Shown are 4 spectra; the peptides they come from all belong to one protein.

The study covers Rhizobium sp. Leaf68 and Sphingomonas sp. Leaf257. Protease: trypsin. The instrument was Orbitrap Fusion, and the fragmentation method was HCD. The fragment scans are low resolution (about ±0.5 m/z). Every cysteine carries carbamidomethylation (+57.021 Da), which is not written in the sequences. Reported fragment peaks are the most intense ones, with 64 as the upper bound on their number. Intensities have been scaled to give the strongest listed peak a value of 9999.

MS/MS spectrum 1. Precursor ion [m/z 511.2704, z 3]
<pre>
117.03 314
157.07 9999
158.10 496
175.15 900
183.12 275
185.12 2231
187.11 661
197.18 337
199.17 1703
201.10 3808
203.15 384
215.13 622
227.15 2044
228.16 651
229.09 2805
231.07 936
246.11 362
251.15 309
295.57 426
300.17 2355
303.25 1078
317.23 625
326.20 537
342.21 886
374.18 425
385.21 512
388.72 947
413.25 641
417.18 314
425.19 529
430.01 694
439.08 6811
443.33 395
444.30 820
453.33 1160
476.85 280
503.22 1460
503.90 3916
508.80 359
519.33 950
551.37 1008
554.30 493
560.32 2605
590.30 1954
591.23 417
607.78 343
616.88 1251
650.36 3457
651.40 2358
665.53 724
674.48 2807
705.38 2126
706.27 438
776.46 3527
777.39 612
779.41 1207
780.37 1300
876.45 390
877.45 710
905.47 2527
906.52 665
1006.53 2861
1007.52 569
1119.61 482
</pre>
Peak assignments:
  175.15 y1
  303.25 y2
  519.33 y4
  590.30 y5
  705.38 y6
  776.46 y7
  388.72 y7^2
  905.47 y8
  453.33 y8^2
  1006.53 y9
  503.90 y9^2
  1119.61 y10
  560.32 y10^2
  616.88 y11^2
  674.48 y12^2
  185.12 b2
  300.17 b3
  413.25 b4
  157.07 a2 or y1-H2O
  591.23 y5 iso1
  706.27 y6 iso1
  777.39 y7 iso1
  906.52 y8 iso1
  1007.52 y9 iso1
Top hit: AIDILTEADASEKR
Reliability: confident, 99%

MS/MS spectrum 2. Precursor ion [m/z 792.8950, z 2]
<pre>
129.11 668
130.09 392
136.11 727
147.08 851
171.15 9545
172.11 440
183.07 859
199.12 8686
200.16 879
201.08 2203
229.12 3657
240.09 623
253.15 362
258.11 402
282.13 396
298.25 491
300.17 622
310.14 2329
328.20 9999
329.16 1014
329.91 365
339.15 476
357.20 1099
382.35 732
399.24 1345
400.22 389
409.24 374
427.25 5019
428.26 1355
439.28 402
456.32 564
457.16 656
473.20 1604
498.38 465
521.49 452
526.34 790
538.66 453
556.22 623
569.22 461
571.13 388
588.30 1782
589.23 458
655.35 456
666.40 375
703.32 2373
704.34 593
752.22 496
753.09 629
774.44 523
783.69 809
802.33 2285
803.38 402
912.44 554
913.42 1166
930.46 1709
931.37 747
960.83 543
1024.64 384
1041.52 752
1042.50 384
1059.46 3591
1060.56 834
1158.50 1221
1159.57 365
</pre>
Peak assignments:
  147.08 y1
  473.20 y3
  588.30 y4
  703.32 y5
  802.33 y6
  930.46 y7
  1059.46 y8
  1158.50 y9
  199.12 b2
  328.20 b3
  427.25 b4
  526.34 b5
  655.35 b6
  129.11 y1-H2O
  912.44 y7-H2O
  913.42 y7-NH3
  1041.52 y8-H2O
  409.24 b4-H2O
  171.15 a2
  300.17 a3
  399.24 a4
  498.38 a5
  310.14 y2 or b3-H2O
  783.69 p-H2O^2
  136.11 Y immonium
  428.26 b4 iso1
  589.23 y4 iso1
  704.34 y5 iso1
  803.38 y6 iso1
  931.37 y7 iso1
  1060.56 y8 iso1
  1159.57 y9 iso1
Top hit: VVEVVEQVDDYYK
Reliability: confident, 99%

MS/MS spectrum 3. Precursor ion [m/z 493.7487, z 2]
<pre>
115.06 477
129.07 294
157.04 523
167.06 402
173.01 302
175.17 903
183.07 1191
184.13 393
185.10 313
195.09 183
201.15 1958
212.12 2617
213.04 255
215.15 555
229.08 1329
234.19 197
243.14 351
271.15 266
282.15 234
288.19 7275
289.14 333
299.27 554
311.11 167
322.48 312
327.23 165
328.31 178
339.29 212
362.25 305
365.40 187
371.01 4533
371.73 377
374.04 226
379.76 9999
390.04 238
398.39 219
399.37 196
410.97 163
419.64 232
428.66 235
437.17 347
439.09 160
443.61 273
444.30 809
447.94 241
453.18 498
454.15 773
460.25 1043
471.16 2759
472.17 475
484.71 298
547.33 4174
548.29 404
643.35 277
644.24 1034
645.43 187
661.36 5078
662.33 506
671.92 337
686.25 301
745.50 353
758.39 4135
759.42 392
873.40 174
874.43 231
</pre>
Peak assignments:
  175.17 y1
  288.19 y2
  460.25 y4
  547.33 y5
  661.36 y6
  758.39 y7
  379.76 y7^2
  437.17 y8^2
  229.08 b2
  157.04 y1-H2O
  271.15 y2-NH3
  643.35 y6-H2O
  644.24 y6-NH3
  212.12 b2-NH3
  201.15 a2
  484.71 p-H2O^2
  548.29 y5 iso1
  645.43 y6-NH3 iso1
  662.33 y6 iso1
  759.42 y7 iso1
Top hit: LDPNSGDLR
Reliability: confident, 99%

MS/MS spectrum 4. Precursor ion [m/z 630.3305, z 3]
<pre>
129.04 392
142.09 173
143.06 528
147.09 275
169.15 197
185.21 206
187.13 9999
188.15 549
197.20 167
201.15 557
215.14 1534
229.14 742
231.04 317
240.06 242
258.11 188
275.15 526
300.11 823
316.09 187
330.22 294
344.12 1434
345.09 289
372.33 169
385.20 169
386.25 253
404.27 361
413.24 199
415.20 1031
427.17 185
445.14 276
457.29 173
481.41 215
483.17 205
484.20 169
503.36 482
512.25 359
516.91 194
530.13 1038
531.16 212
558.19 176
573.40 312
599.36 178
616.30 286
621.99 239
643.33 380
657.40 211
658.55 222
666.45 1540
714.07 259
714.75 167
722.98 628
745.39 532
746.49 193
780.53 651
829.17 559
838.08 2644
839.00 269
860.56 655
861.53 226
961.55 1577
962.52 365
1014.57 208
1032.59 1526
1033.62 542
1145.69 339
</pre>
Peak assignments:
  147.09 y1
  275.15 y2
  404.27 y3
  503.36 y4
  616.30 y5
  745.39 y6
  860.56 y7
  961.55 y8
  481.41 y8^2
  1032.59 y9
  1145.69 y10
  666.45 y12^2
  722.98 y13^2
  780.53 y14^2
  838.08 y15^2
  215.14 b2
  330.22 b3
  445.14 b4
  386.25 y3-H2O
  1014.57 y9-H2O
  657.40 y12-H2O^2
  187.13 a2
  415.20 y11-H2O^3 or y11-NH3^3
  746.49 y6 iso1
  861.53 y7 iso1
  962.52 y8 iso1
  1033.62 y9 iso1
Top hit: TLDDLADLATDELVEKK
Reliability: confident, 99%

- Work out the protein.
  Transcription termination/antitermination protein NusA (nusA, A0A7Y7URZ5, Sphingomonas sanguinis).

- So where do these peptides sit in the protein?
  LDPNSGDLR (56-64), VVEVVEQVDDYYK (68-80), AIDILTEADASEKR (341-354), TLDDLADLATDELVEKK (461-477).

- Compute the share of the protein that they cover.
  Out of 544 residues, 53; that is 10%.